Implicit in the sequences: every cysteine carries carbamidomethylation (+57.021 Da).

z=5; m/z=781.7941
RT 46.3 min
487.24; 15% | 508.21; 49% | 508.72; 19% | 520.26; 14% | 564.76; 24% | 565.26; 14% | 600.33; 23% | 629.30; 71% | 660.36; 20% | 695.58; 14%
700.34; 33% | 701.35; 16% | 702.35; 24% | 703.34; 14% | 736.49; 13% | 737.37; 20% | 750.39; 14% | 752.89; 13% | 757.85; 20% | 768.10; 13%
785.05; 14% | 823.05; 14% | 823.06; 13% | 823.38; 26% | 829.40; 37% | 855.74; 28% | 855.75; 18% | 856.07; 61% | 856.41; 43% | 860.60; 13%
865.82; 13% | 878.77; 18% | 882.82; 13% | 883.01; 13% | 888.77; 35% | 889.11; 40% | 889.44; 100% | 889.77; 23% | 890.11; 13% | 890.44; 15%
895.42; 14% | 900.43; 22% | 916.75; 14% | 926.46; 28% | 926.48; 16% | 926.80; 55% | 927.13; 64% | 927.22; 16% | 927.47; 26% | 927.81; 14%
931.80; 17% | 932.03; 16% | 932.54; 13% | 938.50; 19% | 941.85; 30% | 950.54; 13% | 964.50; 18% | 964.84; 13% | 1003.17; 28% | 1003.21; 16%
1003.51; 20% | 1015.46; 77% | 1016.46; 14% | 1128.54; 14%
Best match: KSDANLAEADIIVVNGHEIKCIMATRNPEDLPWGK (confidence 0.90)
Molecular formula: C169H274N48O54S2; Intensity explained: 35%; Backbone bonds with an ion: 10 of 34; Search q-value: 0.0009; Source protein: Glyceraldehyde-3-phosphate dehydrogenase (gapC, Q43311); Position in protein: 68-102; Residues the ladder does not order: K1-L6, V14-D30, P32-K35
What each peak is: y4 487.24, y5 600.33, y22+++ 856.07, y23+++ 889.11, y24+++ 926.80, b6 629.30, b7 700.34, b8 829.40, b9 900.43, b10 1015.46, b10++ 508.21, b11 1128.54, b11++ 564.76, b7 iso1 701.35, b10 iso1 1016.46

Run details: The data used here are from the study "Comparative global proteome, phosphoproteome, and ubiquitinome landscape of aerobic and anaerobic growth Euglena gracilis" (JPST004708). Taxon: Euglena gracilis. Sample details: strain: NIES-48; material: cells; treatment: anaerobic (sealed, dark, no shaking, 2 days); medium: nitrogen-free modified Cramer-Myers medium pH 3.5; extract: K-epsilon-GG ubiquitin remnant peptide enrichment; method: timsTOF HT, 60 min gradient, DDA. Protease used: trypsin. Expect fragment mass errors of up to 0.5 m/z.